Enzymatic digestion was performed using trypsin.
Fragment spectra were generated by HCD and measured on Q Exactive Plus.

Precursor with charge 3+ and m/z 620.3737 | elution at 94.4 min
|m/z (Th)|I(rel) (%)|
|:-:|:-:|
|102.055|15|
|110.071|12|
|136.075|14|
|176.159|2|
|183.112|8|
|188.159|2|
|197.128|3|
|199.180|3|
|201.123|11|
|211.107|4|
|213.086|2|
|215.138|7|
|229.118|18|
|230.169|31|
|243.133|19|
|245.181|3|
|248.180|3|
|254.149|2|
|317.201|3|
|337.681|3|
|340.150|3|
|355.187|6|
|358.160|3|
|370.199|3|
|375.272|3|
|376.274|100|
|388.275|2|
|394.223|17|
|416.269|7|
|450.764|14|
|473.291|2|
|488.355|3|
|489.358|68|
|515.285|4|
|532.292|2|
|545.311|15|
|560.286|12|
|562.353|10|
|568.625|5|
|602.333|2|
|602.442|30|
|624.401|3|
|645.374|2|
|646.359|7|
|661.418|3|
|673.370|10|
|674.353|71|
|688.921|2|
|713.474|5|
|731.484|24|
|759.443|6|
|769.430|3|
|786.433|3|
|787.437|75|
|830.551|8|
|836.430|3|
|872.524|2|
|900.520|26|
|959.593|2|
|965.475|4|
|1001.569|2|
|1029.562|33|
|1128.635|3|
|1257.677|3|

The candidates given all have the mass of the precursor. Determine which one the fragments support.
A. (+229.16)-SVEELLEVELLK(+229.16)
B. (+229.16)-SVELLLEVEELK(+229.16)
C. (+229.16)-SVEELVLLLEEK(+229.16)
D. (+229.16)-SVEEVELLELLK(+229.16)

A. Number of matched b and y ions: 16 for A, 6 for B, 6 for C and 11 for D.

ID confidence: secure
Ion assignments:
102.055 → immonium E
201.123 → int. VE-CO
211.107 → int. VE-H2O
215.138 → int. EL-CO
229.118 → int. VE
230.169 → cleaved tag
243.133 → int. EL
245.181 → y_2^2
317.201 → b_1
340.150 → int. VEE-H2O
358.160 → int. VEE
376.274 → y_1
388.275 → a_2
416.269 → b_2
489.358 → y_2
545.311 → b_3
602.442 → y_3
646.359 → a_4
674.353 → b_4
713.474 → y_4-H2O
731.484 → y_4
759.443 → a_5
769.430 → b_5-H2O
787.437 → b_5
830.551 → y_5
872.524 → a_6
900.520 → b_6
959.593 → y_6
1001.569 → a_7
1029.562 → b_7
1128.635 → b_8
1257.677 → b_9